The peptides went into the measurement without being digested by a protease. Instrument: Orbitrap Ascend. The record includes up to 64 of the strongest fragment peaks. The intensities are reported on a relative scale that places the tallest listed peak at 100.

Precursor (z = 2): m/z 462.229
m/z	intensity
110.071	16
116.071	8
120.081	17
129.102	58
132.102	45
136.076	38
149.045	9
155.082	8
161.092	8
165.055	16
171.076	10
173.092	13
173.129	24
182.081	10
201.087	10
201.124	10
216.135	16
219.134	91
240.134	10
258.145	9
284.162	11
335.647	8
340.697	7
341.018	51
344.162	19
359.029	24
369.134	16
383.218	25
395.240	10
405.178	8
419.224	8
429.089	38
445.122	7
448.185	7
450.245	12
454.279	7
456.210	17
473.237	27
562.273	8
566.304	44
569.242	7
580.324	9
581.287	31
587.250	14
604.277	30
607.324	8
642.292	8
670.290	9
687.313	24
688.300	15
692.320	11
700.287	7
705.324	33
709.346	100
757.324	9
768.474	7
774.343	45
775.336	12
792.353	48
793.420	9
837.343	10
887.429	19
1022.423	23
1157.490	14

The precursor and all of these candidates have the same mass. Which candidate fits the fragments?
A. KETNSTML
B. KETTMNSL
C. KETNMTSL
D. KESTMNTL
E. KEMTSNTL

Best fit: C

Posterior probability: 99%
Annotated peaks:
132.102  y1
201.124  y2-H2O
219.134  y2
240.134  b2-H2O
258.145  b2
344.162  b6-H2O++
448.185  internal TNMT
456.210  b4-NH3
473.237  b4
587.250  b5-NH3
604.277  b5
687.313  b6-H2O
688.300  b6-NH3
705.324  b6
774.343  b7-H2O
775.336  b7-NH3
792.353  b7